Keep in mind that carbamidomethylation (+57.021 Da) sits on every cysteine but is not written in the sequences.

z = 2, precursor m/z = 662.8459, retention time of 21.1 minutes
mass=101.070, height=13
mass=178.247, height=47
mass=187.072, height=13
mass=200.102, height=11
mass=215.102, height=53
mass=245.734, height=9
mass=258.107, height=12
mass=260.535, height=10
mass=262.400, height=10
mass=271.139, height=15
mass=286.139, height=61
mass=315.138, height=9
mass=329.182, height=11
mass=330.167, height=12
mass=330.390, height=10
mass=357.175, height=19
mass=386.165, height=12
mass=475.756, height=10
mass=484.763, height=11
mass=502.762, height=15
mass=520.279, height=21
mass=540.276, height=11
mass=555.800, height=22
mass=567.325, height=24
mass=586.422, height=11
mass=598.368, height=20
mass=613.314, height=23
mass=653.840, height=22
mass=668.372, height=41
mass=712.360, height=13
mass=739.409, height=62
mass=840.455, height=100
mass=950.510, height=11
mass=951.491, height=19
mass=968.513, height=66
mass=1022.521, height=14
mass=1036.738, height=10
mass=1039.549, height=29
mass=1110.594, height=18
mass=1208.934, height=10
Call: VDAAQTATYTRK [near certain, 99%]
Monoisotopic mass: 1323.6783 Da; Share of listed intensity explained: 79%; Bond coverage: 8 of 11; Precursor neutral mass: 1323.677 Da; Order not shown by the fragments: Y9-K12
Fragment ions:
mass=101.070, height=13 "immonium Q"
mass=178.247, height=47 "none"
mass=187.072, height=13 "int. DA"
mass=200.102, height=11 "int. AQ"
mass=215.102, height=53 "b2"
mass=245.734, height=9 "none"
mass=258.107, height=12 "int. DAA"
mass=260.535, height=10 "none"
mass=262.400, height=10 "none"
mass=271.139, height=15 "int. AAQ"
mass=286.139, height=61 "b3"
mass=315.138, height=9 "none"
mass=329.182, height=11 "a4"
mass=330.167, height=12 "none"
mass=330.390, height=10 "none"
mass=357.175, height=19 "b4"
mass=386.165, height=12 "int. DAAQ"
mass=475.756, height=10 "y8-H2O(2+)"
mass=484.763, height=11 "y8(2+)"
mass=502.762, height=15 "none"
mass=520.279, height=21 "y9(2+)"
mass=540.276, height=11 "none"
mass=555.800, height=22 "y10(2+)"
mass=567.325, height=24 "y4"
mass=586.422, height=11 "none"
mass=598.368, height=20 "none"
mass=613.314, height=23 "y11(2+)"
mass=653.840, height=22 "parent-H2O(2+)"
mass=668.372, height=41 "y5"
mass=712.360, height=13 "none"
mass=739.409, height=62 "y6"
mass=840.455, height=100 "y7"
mass=950.510, height=11 "y8-H2O"
mass=951.491, height=19 "y8-NH3"
mass=968.513, height=66 "y8"
mass=1022.521, height=14 "y9-NH3"
mass=1036.738, height=10 "none"
mass=1039.549, height=29 "y9"
mass=1110.594, height=18 "y10"
mass=1208.934, height=10 "none"

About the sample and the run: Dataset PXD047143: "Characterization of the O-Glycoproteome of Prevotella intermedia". Sample: Prevotella intermedia ATCC 25611 = DSM 20706. Sample details: strain: ATCC 25611. Digestion of the proteins employed trypsin. Tandem mass spectra were obtained on Orbitrap Fusion Lumos.